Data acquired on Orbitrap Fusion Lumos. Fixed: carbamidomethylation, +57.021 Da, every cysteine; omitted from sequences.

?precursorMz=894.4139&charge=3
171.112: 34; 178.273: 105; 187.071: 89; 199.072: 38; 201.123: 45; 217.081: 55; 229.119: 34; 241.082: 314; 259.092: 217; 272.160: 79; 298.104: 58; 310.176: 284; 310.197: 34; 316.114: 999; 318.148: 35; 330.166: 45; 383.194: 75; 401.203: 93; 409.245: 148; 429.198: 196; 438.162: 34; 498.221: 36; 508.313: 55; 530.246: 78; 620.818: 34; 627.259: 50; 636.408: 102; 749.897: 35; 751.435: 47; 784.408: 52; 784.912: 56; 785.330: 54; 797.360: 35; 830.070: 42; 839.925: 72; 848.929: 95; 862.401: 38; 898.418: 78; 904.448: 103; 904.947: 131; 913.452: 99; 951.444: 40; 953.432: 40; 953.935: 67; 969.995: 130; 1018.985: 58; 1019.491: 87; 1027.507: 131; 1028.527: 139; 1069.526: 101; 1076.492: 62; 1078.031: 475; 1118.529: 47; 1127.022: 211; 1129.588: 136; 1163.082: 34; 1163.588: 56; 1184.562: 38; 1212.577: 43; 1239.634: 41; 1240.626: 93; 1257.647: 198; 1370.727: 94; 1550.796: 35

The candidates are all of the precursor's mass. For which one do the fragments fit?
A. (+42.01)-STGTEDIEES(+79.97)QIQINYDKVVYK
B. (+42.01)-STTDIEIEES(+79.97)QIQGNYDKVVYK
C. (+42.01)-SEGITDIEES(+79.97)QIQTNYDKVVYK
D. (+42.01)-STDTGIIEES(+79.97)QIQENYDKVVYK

C, sequence (+42.01)-SEGITDIEES(+79.97)QIQTNYDKVVYK. How many b and y ions does each candidate match? 6 for A, 6 for B, 16 for C and 6 for D.

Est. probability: 99%
Fragment ions:
- b3, 316.114
- y18-H3PO4^2+, 1078.031
- b2-H2O, 241.082
- y2, 310.176
- b2, 259.092
- y18^2+, 1127.022
- y10, 1257.647
- b4, 429.198
- y3, 409.245
- y9, 1129.588
- y17-H3PO4^2+, 1027.507
- y16-H3PO4^2+, 969.995
- y5, 636.408
- y15-H3PO4^2+, 913.452
- y14-H3PO4^2+, 848.929
- y11, 1370.727
- y10-NH3, 1240.626
- a4, 401.203
- int(EG), 187.071
- y16^2+ M+1, 1019.491
- int(GIT), 272.160
- b5, 530.246
- y15-NH3^2+, 953.935
- y17^2+, 1076.492
- b3-H2O, 298.104
- y16^2+, 1018.985
- y13-H3PO4^2+ M+1, 784.912
- y20-H3PO4^2+ M+1, 1163.588
- y4, 508.313
- int(TD), 217.081
- y13-H3PO4^2+, 784.408
- b6-H2O, 627.259
- y6, 751.435
- int(DI-CO), 201.123
- int(ITD), 330.166
- y10-H2O, 1239.634
- y15-H2O^2+, 953.432
- int(TD-H2O), 199.072
- y12^2+, 749.897
- y5-NH3^2+, 310.197
- y10-NH3^2+, 620.818
- y20-H3PO4^2+, 1163.082
- int(GI), 171.112
- int(DI), 229.119